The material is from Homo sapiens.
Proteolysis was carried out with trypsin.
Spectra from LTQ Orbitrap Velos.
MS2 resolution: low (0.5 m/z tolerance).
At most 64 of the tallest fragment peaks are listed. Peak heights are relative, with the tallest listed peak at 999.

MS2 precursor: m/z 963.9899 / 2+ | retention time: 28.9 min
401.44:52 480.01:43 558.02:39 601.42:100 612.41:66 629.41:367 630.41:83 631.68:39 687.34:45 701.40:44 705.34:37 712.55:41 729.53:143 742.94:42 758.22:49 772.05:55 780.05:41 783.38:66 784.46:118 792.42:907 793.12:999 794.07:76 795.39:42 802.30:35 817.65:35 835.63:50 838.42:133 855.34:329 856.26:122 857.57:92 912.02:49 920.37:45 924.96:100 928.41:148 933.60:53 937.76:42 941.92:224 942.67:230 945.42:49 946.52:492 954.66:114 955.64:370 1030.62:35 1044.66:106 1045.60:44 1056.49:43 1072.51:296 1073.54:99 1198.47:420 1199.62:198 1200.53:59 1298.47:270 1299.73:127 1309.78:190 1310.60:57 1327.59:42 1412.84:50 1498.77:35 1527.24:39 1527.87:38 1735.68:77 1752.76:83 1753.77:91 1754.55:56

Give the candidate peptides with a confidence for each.
LTETRQPFVPENNPER - very high

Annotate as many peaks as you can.
y3 (401.44); b5 (601.42); y5-NH3 (612.41); y5 (629.41); y5 13C (630.41); a6 (701.40); b6-NH3 (712.55); b6 (729.53); y6 (758.22); y13++ (792.42); y7-NH3 (838.42); y7 (855.34); y7 13C (856.26); y8 (954.66); a9 (1044.66); b9 (1072.51); b9 13C (1073.54); y10 (1198.47); y10 13C (1199.62); b11 (1298.47); y11-NH3 (1309.78); y11-NH3 13C (1310.60); b12 (1412.84); a13 (1498.77); b15 (1752.76); b15 13C (1753.77)

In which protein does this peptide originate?
Surfeit locus protein 1 (SURF1, Q15526), residues 209 to 224.

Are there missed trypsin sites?
1 skipped, after R5.

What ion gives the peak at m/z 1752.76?
The ion observed at m/z 1752.76 is b15. It represents the first 15 residues (LTETRQPFVPENNPE), charge 1+.

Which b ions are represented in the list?
b5, b6, b9, b11, b12 and b15.